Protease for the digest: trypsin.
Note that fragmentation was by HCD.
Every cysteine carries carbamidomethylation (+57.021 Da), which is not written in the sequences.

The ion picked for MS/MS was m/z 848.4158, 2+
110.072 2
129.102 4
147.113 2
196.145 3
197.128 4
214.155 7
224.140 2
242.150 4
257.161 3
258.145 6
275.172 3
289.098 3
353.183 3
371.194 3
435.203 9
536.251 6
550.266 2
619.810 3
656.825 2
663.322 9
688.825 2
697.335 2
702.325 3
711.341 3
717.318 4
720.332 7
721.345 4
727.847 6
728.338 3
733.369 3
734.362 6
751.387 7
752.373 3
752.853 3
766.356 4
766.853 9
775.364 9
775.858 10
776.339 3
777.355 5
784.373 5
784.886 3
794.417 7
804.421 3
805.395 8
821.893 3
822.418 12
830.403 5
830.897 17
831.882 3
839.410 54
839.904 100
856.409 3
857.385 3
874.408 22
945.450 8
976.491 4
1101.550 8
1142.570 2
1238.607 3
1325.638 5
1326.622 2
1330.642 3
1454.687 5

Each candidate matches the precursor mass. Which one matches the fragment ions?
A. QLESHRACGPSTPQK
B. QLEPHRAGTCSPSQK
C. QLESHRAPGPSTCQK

Candidate C: QLESHRAPGPSTCQK. Matched b and y ions: 18 for A, 11 for B and 22 for C.

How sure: 0.99
Labelled peaks: y1 (147.113), y2 (275.172), y3 (435.203), y4 (536.251), y6 (720.332), y7 (777.355), y8 (874.408), y9 (945.450), y10 (1101.550), y11 (1238.607), y11(2+) (619.810), y12 (1325.638), y12(2+) (663.322), y13 (1454.687), y13(2+) (727.847), b2 (242.150), b3 (371.194), b6 (751.387), b7 (822.418), b9 (976.491), b13(2+) (711.341), b14(2+) (775.364), y1-H2O (129.102), y2-H2O (257.161), y2-NH3 (258.145), y6-H2O (702.325), y8-H2O (856.409), y8-NH3 (857.385), b2-H2O (224.140), b3-H2O (353.183), b6-H2O (733.369), b6-NH3 (734.362), b7-H2O (804.421), b7-NH3 (805.395), b11-H2O (1142.570), b14-H2O(2+) (766.356), b14-NH3(2+) (766.853), a2 (214.155), prec-H2O(2+) (839.410), prec-NH3(2+) (839.904), int. CQ (289.098), immonium H (110.072)